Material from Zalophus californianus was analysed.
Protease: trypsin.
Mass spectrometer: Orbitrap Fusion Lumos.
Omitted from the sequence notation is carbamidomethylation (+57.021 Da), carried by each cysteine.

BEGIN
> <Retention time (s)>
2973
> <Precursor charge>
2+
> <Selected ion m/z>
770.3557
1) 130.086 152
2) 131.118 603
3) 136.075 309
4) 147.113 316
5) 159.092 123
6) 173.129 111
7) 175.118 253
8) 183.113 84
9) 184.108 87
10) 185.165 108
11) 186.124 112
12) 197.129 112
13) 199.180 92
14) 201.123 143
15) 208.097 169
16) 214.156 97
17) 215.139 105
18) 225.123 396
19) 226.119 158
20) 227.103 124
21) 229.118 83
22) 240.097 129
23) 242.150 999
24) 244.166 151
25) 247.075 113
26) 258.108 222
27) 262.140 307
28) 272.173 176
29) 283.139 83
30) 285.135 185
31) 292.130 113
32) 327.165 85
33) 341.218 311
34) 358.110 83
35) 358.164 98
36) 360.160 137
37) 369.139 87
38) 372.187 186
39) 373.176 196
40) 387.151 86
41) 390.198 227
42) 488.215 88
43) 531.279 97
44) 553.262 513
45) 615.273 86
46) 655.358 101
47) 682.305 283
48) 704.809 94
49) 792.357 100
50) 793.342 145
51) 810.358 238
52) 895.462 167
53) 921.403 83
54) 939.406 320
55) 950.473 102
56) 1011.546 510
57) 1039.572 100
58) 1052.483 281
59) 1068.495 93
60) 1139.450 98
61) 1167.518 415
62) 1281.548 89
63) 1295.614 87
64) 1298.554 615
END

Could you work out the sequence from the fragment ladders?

Precursor m/z 770.3557 at 2+ works out to 1538.697 Da neutral mass.

y ions read from the C-terminal end; the starting point is water plus a proton (19.018):
y1 147.113: +128.095 = K
y2 262.140: +115.027 = D
y3 390.198: +128.058 = Q
y4 553.262: +163.064 = Y
y5 682.305: +129.043 = E
y6 810.358: +128.053 = Q
y7 939.406: +129.048 = E
y8 1052.483: +113.077 = L/I
y9 1167.518: +115.035 = D
y10 1298.554: +131.036 = M
Delta (MH+ - last y): 241.15 = a gap that may be L/I + Q (this step gives no order)

With a proton (1.007) as the starting point, the b ladder from the N-terminus reads:
b2 242.150: +241.143 = a gap that may be L/I + Q (this step gives no order)
b4 488.215: +246.065 = a gap that may be D + M (this step gives no order)

What the steps support is <241.143>MDLEQEYQDK; they leave the rest open. L = Leu or Ile.

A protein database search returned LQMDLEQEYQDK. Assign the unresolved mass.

241.143 = LQ (calculated 241.143)
Calculated mass 1538.692 Da; observed 1538.697 Da.

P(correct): 99%
Fragment ions: 130.086 (y1-NH3) | 136.075 (imm. Y) | 147.113 (y1) | 201.123 (DL-CO internal) | 214.156 (a2) | 225.123 (b2-NH3) | 229.118 (DL internal) | 240.097 (EQ-H2O internal) | 242.150 (b2) | 247.075 (MD internal) | 258.108 (EQ internal) | 262.140 (y2) | 292.130 (YQ internal) | 360.160 (MDL internal) | 369.139 (EQE-H2O internal) | 372.187 (y3-H2O) | 373.176 (y3-NH3) | 387.151 (EQE internal) | 390.198 (y3) | 488.215 (b4) | 553.262 (y4) | 682.305 (y5) | 704.809 (y11-H2O 2+) | 792.357 (y6-H2O) | 793.342 (y6-NH3) | 810.358 (y6) | 921.403 (y7-H2O) | 939.406 (y7) | 1052.483 (y8) | 1167.518 (y9) | 1298.554 (y10)